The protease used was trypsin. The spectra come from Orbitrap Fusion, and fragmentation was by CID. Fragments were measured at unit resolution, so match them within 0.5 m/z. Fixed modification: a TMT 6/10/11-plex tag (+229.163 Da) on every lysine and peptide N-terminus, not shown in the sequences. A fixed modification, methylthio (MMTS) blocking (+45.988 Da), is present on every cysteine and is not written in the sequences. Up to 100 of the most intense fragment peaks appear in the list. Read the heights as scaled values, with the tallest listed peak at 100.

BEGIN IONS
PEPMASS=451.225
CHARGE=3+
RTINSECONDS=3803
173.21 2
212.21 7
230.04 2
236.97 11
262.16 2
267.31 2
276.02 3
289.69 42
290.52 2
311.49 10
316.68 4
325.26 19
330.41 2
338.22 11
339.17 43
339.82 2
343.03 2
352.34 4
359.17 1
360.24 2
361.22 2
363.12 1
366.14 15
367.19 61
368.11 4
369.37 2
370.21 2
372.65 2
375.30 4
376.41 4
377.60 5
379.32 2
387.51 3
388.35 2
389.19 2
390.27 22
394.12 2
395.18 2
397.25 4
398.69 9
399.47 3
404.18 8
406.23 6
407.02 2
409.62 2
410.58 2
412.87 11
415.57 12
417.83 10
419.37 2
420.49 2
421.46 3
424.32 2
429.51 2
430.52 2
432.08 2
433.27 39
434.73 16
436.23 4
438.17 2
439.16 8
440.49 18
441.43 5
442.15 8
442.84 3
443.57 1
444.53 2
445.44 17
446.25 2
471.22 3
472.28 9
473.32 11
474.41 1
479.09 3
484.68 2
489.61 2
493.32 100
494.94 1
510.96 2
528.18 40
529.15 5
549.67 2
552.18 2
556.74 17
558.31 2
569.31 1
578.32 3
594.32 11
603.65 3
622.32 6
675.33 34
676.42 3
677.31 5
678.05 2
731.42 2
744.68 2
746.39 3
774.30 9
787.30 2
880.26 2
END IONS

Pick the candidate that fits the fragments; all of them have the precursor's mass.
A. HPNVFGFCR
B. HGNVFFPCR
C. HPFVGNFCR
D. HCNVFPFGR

A (HPNVFGFCR).

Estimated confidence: 0.99
Peak annotations: 289.69 = b3++; 338.22 = y5++; 339.17 = a1 or b4++; 367.19 = b1; 368.11 = b1 iso1; 404.18 = b5-NH3++ or b5-H2O++; 412.87 = b5++; 445.44 = p-H2O+++; 471.22 = y3; 493.32 = y8++; 528.18 = y4; 529.15 = y4 iso1; 578.32 = b3; 675.33 = y5; 676.42 = y5 iso1; 677.31 = b4; 774.30 = y6